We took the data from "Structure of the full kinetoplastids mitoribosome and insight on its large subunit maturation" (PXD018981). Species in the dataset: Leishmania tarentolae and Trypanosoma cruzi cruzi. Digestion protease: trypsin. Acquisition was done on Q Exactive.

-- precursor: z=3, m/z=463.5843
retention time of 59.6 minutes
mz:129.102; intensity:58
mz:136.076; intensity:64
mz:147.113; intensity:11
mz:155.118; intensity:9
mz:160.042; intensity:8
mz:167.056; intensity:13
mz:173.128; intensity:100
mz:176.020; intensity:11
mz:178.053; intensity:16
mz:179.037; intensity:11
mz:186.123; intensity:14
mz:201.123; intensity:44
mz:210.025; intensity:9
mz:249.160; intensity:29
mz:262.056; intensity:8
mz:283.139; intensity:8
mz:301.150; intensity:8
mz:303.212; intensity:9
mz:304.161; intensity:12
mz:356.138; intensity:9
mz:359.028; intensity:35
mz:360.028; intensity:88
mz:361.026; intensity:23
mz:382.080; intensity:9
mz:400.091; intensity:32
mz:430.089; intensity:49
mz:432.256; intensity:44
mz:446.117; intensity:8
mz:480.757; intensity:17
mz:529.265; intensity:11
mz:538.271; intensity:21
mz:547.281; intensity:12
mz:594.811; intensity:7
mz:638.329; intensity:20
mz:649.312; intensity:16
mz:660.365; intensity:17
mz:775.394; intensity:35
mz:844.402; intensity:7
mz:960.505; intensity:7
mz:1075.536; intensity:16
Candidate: LSIDGKDLDERK
Est. probability: 99%
Calculated monoisotopic mass: 1387.7307 Da | Precursor error: +0.3 ppm | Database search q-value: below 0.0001 | Source protein: Ubiquitin-like domain-containing protein (LtaPh_2522800, A0A640KJV3) | Residues the ladder does not order: G5-K6
Peaks accounted for:
a2	173.128
y1-H2O	129.102
b2	201.123
y3	432.256
y6	775.394
y9++	538.271
y11++	638.329
y8++	480.757
y5	660.365
y9	1075.536
int. GK	186.123
y4	547.281
y1	147.113
y4-H2O	529.265
y2	303.212
int. DGK	301.150
y8	960.505
y10++	594.811